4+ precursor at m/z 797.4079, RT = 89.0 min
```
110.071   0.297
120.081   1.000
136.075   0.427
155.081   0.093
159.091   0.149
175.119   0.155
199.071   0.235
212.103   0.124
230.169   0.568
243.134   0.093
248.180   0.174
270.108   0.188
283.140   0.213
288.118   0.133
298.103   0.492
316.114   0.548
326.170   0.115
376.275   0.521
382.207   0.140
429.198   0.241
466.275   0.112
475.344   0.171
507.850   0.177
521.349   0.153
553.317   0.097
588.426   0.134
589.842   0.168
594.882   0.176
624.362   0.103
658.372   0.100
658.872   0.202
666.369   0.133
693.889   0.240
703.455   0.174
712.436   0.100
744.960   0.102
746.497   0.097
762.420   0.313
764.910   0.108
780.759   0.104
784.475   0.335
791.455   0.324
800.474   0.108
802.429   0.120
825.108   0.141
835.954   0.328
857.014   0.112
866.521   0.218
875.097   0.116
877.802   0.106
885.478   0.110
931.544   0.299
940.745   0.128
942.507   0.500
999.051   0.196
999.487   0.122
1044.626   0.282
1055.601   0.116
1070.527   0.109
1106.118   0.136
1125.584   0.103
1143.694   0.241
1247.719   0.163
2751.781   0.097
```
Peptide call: [Acetyl]-GSELESAMETLINVFHAHSGK[TMT6plex]EGDK[TMT6plex]
Posterior probability: 0.99
Alternative assignments: none
Modified residues: acetylation on the N-terminus, a TMT 6/10/11-plex tag on K21 and a TMT 6/10/11-plex tag on K25
Formula: C132[13C]8H222N34[15N]2O46S
Error: -1.4 ppm
Intensity explained: 47%
Backbone bonds with an ion: 13 of 24
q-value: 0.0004
From protein: Protein S100 (S100a1, Q91V77)
Position in protein: 2-26
Precursor neutral mass: 3185.602 Da
Residues the ladder does not order: G1-E3, E5-M8, N13-V14, S19-D24
Annotation: y1 (376.275), y7++ (589.842), y8++ (658.372), y9++ (693.889), y10++ (762.420), y11++ (835.954), y13++ (942.507), y14++ (999.051), y14+++ (666.369), y15++ (1055.601), y16++ (1106.118), y17+++ (780.759), b3 (316.114), b4 (429.198), b3-H2O (298.103), a3 (288.118), EL internal (243.134), immonium H (110.071), immonium F (120.081), tag ion (230.169)
Probable co-eluting peptide: [TMT6plex]-IEVVNFLVPNAVYDIVK[TMT6plex]/3 at m/z 797.47, with y2 (475.344), y3 (588.426), y4 (703.455), b5 (784.475), y5 (866.521), b6 (931.544), b7 (1044.626), b8 (1143.694), y9 (1247.719)

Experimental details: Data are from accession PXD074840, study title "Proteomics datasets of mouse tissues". The sample was prepared from Mus musculus. Digested with trypsin. Tandem mass spectra were obtained on Orbitrap Exploris 240 by means of HCD fragmentation.